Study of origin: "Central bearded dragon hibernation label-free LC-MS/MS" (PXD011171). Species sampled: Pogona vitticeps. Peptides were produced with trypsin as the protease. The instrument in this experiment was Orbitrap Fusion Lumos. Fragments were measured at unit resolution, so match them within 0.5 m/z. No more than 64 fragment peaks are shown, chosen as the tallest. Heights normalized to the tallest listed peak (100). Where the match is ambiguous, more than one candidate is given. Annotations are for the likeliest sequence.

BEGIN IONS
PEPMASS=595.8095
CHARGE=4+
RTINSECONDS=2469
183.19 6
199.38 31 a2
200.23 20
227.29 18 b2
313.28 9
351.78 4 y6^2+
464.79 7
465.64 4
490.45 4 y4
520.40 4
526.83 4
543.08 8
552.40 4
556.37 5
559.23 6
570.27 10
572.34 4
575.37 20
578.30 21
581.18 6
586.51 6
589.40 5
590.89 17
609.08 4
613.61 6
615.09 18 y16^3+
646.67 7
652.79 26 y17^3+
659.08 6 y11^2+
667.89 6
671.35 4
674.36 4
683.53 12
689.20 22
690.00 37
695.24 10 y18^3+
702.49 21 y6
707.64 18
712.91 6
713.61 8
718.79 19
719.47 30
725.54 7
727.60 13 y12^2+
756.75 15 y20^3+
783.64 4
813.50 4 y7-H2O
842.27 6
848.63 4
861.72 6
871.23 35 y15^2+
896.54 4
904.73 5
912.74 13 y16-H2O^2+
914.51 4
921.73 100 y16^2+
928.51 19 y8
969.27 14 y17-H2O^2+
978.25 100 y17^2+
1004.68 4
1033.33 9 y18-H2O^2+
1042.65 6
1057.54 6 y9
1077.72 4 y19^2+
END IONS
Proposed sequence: ILAQITGTEHMKEPEPDNTKK
ID confidence: 99%
Could also be: none in contention
PTMs: none; Mass error: -0.6 ppm; Intensity explained: 54%; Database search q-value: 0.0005; Protein match: PDZ and LIM domain protein 5 isoform X1 (PDLIM5, A0ABM5GK33); Position in protein: 303-323; Species: Pogona vitticeps; Residues the ladder does not order: G7-E9, M11-K12, P14-E15, P16-D17, N18-K21